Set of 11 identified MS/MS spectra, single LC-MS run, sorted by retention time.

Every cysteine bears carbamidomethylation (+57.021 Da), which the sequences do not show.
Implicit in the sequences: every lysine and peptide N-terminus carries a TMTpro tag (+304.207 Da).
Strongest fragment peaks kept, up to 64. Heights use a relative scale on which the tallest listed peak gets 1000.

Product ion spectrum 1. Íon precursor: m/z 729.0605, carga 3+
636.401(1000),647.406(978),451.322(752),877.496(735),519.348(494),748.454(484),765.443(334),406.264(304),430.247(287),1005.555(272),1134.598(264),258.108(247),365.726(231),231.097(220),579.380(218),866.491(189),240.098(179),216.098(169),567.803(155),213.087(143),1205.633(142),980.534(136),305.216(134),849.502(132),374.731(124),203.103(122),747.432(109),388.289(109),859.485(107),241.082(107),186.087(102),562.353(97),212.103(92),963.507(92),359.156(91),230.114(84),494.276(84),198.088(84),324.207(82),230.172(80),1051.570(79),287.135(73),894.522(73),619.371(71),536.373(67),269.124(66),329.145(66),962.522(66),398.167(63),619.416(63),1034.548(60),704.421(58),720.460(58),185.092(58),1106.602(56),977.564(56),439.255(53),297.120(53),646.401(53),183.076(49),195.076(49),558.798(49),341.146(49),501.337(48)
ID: TLQTEQEANTEGQK
Assignment confidence: 0.99
Precursor error: +3.5 ppm; Protein match: A-kinase anchor protein 9 (AKAP9, Q99996); Species: Homo sapiens; Neutral mass: 2184.160 Da
Assignments:
int AN 186.087
int NT-H2O 198.088
int TE-CO 203.103
int QT-H2O 212.103
int TE-H2O 213.087
int NT 216.098
int QT 230.114
int TE 231.097
int EQ-H2O 240.098
int EQ 258.108
int ANT-H2O 269.124
int ANT 287.135
tag ion 305.216
int QEA 329.145
int QTE-H2O 341.146
int QTE 359.156
b1 406.264
y1 451.322
b2-H2O 501.337
b2 519.348
y2-NH3 562.353
y2 579.380
y3-NH3 619.371
a3 619.416
y3 636.401
b3 647.406
a4 720.460
y4-H2O 747.432
b4 748.454
y4 765.443
a5 849.502
b5-H2O 859.485
y5 866.491
b5 877.496
y6-H2O 962.522
y6-NH3 963.507
a6 977.564
y6 980.534
b6 1005.555
y7-NH3 1034.548
y7 1051.570
a7 1106.602
b7 1134.598
b8 1205.633

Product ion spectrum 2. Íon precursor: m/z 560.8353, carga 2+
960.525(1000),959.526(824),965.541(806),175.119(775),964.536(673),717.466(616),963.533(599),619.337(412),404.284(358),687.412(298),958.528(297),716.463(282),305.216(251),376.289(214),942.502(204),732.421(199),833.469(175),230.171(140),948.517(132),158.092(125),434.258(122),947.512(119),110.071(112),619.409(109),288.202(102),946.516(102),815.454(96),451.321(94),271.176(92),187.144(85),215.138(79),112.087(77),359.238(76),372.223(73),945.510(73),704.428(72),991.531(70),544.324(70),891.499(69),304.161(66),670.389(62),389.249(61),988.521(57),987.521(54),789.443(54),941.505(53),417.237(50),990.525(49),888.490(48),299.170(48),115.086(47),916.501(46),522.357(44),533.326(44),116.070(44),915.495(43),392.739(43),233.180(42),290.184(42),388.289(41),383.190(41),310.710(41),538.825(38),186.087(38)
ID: EQGITLR
Assignment confidence: 0.95
Precursor error: -1.1 ppm; Protein match: Mitotic spindle assembly checkpoint protein MAD2A (MAD2L1, Q13257); Species: Homo sapiens; Neutral mass: 1119.656 Da
Assignments:
immonium R-NH3 112.087
y1-NH3 158.092
y1 175.119
y2-NH3 271.176
y2 288.202
int QGI 299.170
tag ion 305.216
y3-NH3 372.223
y3 389.249
b1 434.258
b3 619.337
y6-NH3 670.389
y6 687.412
a4 704.428
b4 732.421
b5-H2O 815.454
b5 833.469

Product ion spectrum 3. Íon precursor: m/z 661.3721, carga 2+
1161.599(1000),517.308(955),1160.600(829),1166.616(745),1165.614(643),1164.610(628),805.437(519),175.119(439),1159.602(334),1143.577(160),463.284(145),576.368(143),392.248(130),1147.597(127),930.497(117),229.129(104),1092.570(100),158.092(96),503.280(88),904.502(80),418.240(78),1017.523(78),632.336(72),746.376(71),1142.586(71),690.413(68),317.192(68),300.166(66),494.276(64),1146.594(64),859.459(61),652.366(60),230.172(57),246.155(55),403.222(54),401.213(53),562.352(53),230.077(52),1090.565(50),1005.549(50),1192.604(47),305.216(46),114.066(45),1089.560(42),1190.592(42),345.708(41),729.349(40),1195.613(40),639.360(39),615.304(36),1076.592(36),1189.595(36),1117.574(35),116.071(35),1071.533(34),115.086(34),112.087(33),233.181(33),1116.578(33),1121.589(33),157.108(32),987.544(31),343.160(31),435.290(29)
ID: SALNDVTAAR
Assignment confidence: 0.99
Precursor error: -1.9 ppm; Protein match: Tetratricopeptide repeat protein 4 (TTC4, O95801); Species: Homo sapiens; Neutral mass: 1320.730 Da
Assignments:
immonium R-NH3 112.087
y1-H2O 157.108
y1-NH3 158.092
y1 175.119
y2-NH3 229.129
y2 246.155
y3-NH3 300.166
tag ion 305.216
y3 317.192
int LND 343.160
b1 392.248
y4-NH3 401.213
y4 418.240
a2 435.290
b2 463.284
y5 517.308
b3 576.368
y6-NH3 615.304
y6 632.336
prec-H2O++ 652.366
b4 690.413
y7-NH3 729.349
y7 746.376
b5 805.437
y8 859.459
b6 904.502
y9 930.497
b7-H2O 987.544
b7 1005.549
b8 1076.592

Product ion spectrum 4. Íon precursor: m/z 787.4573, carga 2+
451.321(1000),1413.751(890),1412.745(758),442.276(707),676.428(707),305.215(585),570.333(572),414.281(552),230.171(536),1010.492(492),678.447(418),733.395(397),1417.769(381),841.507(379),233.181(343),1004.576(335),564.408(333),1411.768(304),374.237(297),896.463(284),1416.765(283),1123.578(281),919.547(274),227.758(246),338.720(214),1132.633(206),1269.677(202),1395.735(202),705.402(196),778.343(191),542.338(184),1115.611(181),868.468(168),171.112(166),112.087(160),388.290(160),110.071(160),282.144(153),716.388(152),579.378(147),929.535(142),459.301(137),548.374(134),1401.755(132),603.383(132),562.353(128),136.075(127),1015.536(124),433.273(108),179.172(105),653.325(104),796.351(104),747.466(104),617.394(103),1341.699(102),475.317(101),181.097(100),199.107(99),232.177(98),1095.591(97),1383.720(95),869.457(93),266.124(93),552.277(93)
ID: HQYYNLK
Assignment confidence: 0.99
Precursor error: +5.8 ppm; Protein match: General transcription factor IIF subunit 2 (GTF2F2, P13984); Species: Homo sapiens; Neutral mass: 1572.900 Da
Assignments:
immonium H 110.071
immonium Y 136.075
tag ion 305.215
a1 414.281
b1 442.276
y1 451.321
a2 542.338
y2 564.408
b2 570.333
y3 678.447
a3 705.402
b3 733.395
y4 841.507
a4 868.468
b4 896.463
y5 1004.576
b5 1010.492
a6 1095.591
y6-NH3 1115.611
b6 1123.578
y6 1132.633

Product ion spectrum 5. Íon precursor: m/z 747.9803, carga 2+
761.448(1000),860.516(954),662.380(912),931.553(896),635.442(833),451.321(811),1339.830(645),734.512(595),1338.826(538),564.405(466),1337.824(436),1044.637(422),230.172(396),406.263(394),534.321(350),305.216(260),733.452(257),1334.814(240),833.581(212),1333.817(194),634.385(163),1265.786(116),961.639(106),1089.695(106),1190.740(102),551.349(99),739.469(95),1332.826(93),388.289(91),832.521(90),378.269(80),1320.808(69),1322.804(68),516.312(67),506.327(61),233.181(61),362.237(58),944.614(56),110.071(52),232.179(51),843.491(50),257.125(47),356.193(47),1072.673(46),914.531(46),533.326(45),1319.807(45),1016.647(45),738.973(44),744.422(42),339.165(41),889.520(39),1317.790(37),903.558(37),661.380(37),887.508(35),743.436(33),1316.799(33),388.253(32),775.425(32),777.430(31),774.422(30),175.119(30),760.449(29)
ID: TQQVVAIK
Assignment confidence: 0.99
Precursor error: +2.3 ppm; Protein match: Serine/threonine-protein kinase 26 (STK26, Q9P289); Species: Homo sapiens; Neutral mass: 1493.946 Da
Assignments:
int QQ 257.125
tag ion 305.216
int QQV 356.193
a1 378.269
b1 406.263
y1 451.321
a2 506.327
b2-H2O 516.312
b2 534.321
y2 564.405
a3 634.385
y3 635.442
b3 662.380
a4 733.452
y4 734.512
prec-H2O++ 738.973
prec-NH3++ 739.469
b4-H2O 743.436
b4-NH3 744.422
b4 761.448
a5 832.521
y5 833.581
b5-NH3 843.491
b5 860.516
a6 903.558
b6-NH3 914.531
b6 931.553
y6-NH3 944.614
y6 961.639
a7 1016.647
b7 1044.637
y7-NH3 1072.673
y7 1089.695

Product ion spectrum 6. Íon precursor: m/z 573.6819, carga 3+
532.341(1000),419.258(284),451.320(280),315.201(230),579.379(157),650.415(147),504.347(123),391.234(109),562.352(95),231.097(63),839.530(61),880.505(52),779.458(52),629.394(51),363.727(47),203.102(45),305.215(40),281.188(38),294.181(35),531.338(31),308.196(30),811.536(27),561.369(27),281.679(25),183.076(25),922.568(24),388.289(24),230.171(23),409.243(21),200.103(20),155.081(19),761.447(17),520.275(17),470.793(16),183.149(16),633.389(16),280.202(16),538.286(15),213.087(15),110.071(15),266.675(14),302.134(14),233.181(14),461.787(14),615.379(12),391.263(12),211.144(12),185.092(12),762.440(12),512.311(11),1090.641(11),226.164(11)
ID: NLPPLTEAQK
Assignment confidence: 0.99
Precursor error: +0.9 ppm; Protein match: COP9 signalosome complex subunit 7a (COPS7A, Q9UBW8); Species: Homo sapiens; Neutral mass: 1718.024 Da
Assignments:
int LP-CO 183.149
int AQ 200.103
int TE-CO 203.102
int LP 211.144
int TE-H2O 213.087
y1++ 226.164
int TE 231.097
y2-NH3++ 281.679
int TEA 302.134
tag ion 305.215
int LPP 308.196
a1 391.263
int PPLT 409.243
b1 419.258
y1 451.320
a2 504.347
b2 532.341
int PPLTE 538.286
y2-H2O 561.369
y2-NH3 562.352
y2 579.379
b3 629.394
y3-NH3 633.389
y3 650.415
y4-H2O 761.447
y4 779.458
a5 811.536
b5 839.530
y5 880.505
b6-H2O 922.568
y7 1090.641

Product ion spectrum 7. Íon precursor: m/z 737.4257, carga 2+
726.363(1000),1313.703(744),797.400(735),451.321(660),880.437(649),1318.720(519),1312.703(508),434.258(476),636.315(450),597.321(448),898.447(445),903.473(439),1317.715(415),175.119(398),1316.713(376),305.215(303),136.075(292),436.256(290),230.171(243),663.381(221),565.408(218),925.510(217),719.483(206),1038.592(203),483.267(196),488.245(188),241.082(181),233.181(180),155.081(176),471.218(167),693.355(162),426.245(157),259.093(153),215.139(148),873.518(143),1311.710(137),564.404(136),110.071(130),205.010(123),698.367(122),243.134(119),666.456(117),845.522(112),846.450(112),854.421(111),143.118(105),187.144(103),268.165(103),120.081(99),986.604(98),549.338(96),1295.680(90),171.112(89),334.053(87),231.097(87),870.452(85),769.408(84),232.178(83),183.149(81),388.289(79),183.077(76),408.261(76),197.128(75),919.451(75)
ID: MIGGPILPSER
Assignment confidence: 0.90
Precursor error: +1.5 ppm; Protein match: Alpha-aminoadipic semialdehyde dehydrogenase (ALDH7A1, P49419); Species: Homo sapiens; Neutral mass: 1472.837 Da
Assignments:
y1 175.119
tag ion 305.215
a1 408.261
b1 436.256
y4-NH3 471.218
y4 488.245
b2 549.338
b4 663.381
a6 845.522
b6 873.518
y9 925.510
b7 986.604
y10 1038.592

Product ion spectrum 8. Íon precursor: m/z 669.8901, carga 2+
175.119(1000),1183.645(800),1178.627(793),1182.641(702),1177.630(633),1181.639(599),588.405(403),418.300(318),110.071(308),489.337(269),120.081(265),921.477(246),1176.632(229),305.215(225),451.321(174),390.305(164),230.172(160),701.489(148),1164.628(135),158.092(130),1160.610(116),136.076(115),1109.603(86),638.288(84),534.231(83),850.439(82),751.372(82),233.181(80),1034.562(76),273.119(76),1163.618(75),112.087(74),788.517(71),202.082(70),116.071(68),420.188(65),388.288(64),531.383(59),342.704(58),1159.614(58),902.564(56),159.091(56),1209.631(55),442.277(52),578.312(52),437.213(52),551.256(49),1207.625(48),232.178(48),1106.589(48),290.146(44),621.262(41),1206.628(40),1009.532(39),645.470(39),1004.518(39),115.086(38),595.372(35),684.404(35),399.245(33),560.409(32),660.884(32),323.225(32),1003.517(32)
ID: LAVISNFDR
Assignment confidence: 0.99
Precursor error: +2.1 ppm; Protein match: Haloacid dehalogenase-like hydrolase domain-containing protein 3 (HDHD3, Q9BSH5); Species: Homo sapiens; Neutral mass: 1337.766 Da
Assignments:
immonium R-NH3 112.087
immonium F 120.081
y1-NH3 158.092
y1 175.119
y2-NH3 273.119
y2 290.146
tag ion 305.215
a1 390.305
b1 418.300
y3-NH3 420.188
y3 437.213
b2 489.337
y4-NH3 534.231
y4 551.256
a3 560.409
b3 588.405
y5-NH3 621.262
y5 638.288
prec-H2O++ 660.884
b4 701.489
y6 751.372
b5 788.517
y7 850.439
b6 902.564
y8 921.477

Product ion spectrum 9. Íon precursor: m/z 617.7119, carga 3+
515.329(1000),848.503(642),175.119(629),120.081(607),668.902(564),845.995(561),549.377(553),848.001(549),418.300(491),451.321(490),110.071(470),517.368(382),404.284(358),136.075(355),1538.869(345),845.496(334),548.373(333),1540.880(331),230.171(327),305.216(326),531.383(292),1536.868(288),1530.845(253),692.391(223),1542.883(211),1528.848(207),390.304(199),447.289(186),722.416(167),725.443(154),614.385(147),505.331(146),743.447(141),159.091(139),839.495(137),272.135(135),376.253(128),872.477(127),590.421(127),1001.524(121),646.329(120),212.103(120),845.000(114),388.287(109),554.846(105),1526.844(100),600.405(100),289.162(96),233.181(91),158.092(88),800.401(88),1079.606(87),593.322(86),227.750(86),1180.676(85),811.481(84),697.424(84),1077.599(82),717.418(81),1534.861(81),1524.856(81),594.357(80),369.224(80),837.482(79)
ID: LKEEIDLLNR
Assignment confidence: 0.99
Precursor error: +0.9 ppm; Protein match: PRKC apoptosis WT1 regulator protein (PAWR, Q96IZ0); Species: Homo sapiens; Neutral mass: 1850.114 Da
Assignments:
y1-NH3 158.092
y1 175.119
y2-NH3 272.135
y2 289.162
tag ion 305.216
a1 390.304
b1 418.300
y4 515.329
b4++ 554.846
b6++ 668.902
y9++ 717.418
b7++ 725.443
y6 743.447
y7 872.477
y8 1001.524

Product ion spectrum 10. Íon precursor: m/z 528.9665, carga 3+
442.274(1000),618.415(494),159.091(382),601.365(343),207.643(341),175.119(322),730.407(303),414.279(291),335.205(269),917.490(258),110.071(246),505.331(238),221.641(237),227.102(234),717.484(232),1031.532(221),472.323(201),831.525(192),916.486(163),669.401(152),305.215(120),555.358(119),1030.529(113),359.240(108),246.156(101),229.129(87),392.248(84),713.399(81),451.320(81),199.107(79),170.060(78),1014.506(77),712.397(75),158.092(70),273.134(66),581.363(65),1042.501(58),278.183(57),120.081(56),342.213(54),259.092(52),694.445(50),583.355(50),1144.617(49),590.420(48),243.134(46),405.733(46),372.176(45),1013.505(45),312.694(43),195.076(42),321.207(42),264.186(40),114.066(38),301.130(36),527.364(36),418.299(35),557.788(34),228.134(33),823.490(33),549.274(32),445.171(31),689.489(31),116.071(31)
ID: HINWEELLAR
Assignment confidence: 0.99
Precursor error: +2.0 ppm; Protein match: Ribosomal protein S6 kinase beta-1 (RPS6KB1, P23443); Species: Homo sapiens; Neutral mass: 1583.878 Da
Assignments:
immonium H 110.071
y1-NH3 158.092
immonium W 159.091
y1 175.119
b1++ 221.641
int IN 228.134
y2-NH3 229.129
int EL 243.134
y2 246.156
int EE 259.092
int NW-CO 273.134
b2++ 278.183
int NW 301.130
tag ion 305.215
b3++ 335.205
y3-NH3 342.213
y3 359.240
int EEL 372.176
a1 414.279
b1 442.274
int WEE 445.171
y4 472.323
a2 527.364
b2 555.358
y5-H2O 583.355
y5 601.365
b3 669.401
y6-H2O 712.397
y6 730.407
y7 916.486
y8-NH3 1013.505
y8 1030.529

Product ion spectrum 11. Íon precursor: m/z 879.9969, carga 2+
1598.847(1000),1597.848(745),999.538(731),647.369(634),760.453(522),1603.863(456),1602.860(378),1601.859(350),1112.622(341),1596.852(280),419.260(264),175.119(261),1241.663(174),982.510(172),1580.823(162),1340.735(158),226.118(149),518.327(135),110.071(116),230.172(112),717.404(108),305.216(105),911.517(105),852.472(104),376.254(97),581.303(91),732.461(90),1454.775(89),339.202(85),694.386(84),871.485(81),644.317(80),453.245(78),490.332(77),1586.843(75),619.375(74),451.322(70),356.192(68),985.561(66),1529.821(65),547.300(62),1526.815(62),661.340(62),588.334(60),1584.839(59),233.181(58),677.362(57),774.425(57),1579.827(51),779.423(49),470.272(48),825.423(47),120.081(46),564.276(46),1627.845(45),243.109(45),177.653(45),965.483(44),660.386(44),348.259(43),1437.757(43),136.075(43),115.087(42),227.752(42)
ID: NVEIPQLNQLMR
Assignment confidence: 0.99
Precursor error: +0.5 ppm; Protein match: MMS19 nucleotide excision repair protein homolog (MMS19, Q96T76); Species: Homo sapiens; Neutral mass: 1757.979 Da
Assignments:
y1 175.119
tag ion 305.216
int IPQ 339.202
int QLN 356.192
b1 419.260
int PQLN 453.245
a2 490.332
b2 518.327
y4 547.300
int PQLNQ 581.303
a3 619.375
y5-NH3 644.317
b3 647.369
y5 661.340
int PQLNQL 694.386
a4 732.461
b4 760.453
y6 774.425
prec-NH3++ 871.485
y8-NH3 982.510
b6 985.561
y8 999.538
y9 1112.622
y10 1241.663
b9 1340.735

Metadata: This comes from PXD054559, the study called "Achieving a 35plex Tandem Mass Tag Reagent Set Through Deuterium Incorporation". Sample source (organism): Homo sapiens. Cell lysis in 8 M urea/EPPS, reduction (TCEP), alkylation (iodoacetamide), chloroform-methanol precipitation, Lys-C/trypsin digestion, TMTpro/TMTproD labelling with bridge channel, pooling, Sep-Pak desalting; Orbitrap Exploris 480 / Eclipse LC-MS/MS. Recorded for this sample: material: cells. Enzymatic digestion was performed using trypsin. These are HCD spectra.